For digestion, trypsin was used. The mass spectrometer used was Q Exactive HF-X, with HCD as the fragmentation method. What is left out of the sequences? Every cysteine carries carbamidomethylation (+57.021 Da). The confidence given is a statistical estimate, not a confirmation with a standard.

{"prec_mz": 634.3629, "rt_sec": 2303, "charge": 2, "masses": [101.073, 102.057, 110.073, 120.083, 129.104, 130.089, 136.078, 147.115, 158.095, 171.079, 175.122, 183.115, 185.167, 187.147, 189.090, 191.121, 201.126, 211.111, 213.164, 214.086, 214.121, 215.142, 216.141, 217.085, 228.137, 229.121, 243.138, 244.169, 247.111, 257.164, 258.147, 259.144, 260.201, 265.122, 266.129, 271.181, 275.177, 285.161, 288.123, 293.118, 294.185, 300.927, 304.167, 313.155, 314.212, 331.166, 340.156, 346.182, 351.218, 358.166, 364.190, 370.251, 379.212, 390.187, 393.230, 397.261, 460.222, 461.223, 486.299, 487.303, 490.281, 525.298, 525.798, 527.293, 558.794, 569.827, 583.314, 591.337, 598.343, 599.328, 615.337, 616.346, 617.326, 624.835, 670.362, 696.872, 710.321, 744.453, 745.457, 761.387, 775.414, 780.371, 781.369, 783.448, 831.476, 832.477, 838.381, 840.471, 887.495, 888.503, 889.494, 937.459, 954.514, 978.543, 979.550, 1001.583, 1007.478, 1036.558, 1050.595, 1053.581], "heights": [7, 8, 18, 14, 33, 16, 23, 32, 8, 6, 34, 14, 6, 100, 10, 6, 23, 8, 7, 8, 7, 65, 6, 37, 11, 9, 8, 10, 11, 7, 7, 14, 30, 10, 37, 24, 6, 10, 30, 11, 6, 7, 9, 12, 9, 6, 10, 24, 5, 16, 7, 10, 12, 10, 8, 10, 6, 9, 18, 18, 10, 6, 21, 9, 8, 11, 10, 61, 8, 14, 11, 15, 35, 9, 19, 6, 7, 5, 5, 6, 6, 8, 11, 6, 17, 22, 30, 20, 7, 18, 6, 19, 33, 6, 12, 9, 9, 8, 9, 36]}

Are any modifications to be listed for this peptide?
No reportable modification.

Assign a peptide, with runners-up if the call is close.
TIVNGLASDHLK
Confidence in the match: 0.99

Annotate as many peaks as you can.
110.073 (imm. H), 129.104 (y1-H2O), 130.089 (y1-NH3), 147.115 (y1), 187.147 (a2), 215.142 (b2), 260.201 (y2), 285.161 (internal-NGL), 314.212 (b3), 397.261 (y3), 527.293 (y10++), 599.328 (y5), 670.362 (y6), 783.448 (y7), 840.471 (y8), 954.514 (y9), 1036.558 (y10-NH3), 1053.581 (y10)

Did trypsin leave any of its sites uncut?
Count: 0.

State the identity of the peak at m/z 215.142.
m/z: 215.142 | Ion: b2 | Description: the first 2 residues (TI), charge 1+

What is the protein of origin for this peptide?
Homoserine dehydrogenase (hom, A0A1D2KIY0, Brochothrix thermosphacta), residues 141 to 152.